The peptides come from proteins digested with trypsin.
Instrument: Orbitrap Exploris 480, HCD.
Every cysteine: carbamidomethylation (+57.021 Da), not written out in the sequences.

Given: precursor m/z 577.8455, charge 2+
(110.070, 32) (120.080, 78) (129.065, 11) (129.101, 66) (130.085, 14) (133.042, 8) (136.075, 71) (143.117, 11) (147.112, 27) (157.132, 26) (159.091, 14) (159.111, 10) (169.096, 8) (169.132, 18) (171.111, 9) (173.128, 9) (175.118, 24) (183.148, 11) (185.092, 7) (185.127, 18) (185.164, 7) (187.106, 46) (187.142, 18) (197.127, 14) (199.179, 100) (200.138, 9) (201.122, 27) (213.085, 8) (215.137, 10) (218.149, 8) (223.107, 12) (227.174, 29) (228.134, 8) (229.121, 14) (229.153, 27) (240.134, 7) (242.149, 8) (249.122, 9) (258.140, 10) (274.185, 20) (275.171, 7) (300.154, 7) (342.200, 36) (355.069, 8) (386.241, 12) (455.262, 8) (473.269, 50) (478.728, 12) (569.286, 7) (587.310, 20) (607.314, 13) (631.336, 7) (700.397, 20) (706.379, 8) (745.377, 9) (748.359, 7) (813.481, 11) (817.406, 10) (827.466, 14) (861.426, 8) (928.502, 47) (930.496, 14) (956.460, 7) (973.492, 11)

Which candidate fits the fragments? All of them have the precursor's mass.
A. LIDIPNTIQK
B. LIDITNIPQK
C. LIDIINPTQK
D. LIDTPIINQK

Pick C, LIDIINPTQK. For the b and y ions, the match counts are 7 for A, 7 for B, 9 for C and 6 for D.

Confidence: 99%
Ions assigned: 199.179 a2+, 129.101 y1-H2O+, 473.269 y4+, 928.502 y8+, 342.200 b3+, 227.174 b2+, 147.112 y1+, 587.310 y5+, 700.397 y6+, 130.085 y1-NH3+, 813.481 y7+, 258.140 y2-NH3+, 455.262 y4-H2O+, 275.171 y2+